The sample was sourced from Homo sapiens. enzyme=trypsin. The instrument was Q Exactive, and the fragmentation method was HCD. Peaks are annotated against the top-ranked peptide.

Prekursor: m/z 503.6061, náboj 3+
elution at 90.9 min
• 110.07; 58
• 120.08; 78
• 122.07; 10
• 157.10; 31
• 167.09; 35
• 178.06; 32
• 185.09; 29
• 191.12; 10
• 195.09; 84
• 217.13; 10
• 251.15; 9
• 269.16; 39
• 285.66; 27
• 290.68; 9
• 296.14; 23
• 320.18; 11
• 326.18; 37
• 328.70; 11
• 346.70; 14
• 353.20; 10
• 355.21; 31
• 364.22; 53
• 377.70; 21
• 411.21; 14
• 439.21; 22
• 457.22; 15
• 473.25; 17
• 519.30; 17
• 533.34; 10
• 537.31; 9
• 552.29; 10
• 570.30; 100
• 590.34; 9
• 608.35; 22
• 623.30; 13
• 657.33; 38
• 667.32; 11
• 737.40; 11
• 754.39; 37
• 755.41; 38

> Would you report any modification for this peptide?
No, none.

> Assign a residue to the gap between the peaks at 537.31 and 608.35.
The spacing comes out at 71.04. That corresponds to alanine (A), residue mass 71.04.

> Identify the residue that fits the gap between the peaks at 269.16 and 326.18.
Taking the difference yields 57.02, in agreement with glycine (G), residue mass 57.02.

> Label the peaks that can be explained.
269.16 y2 +HL | 326.18 y3 +G | 473.25 y4 +F | 570.30 y5 +P | 285.66 y5++ | 657.33 y6 +S | 754.39 y7 +P | 377.70 y7++ | 195.09 b2 +GH | 296.14 b3 +T | 537.31 b5 +KL | 608.35 b6 +A | 251.15 y2-H2O | 519.30 b5-H2O | 590.34 b6-H2O | 737.40 b7-H2O | 167.09 a2 | 157.10 int(PS-CO) | 185.09 int(PS) | 439.21 int(PFGH) | 623.30 int(PSPFGH) | 110.07 immonium H | 120.08 immonium F

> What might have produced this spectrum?
GHTKLAFPSPFGHL - 99%

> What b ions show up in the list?
b2, b3, b5 and b6.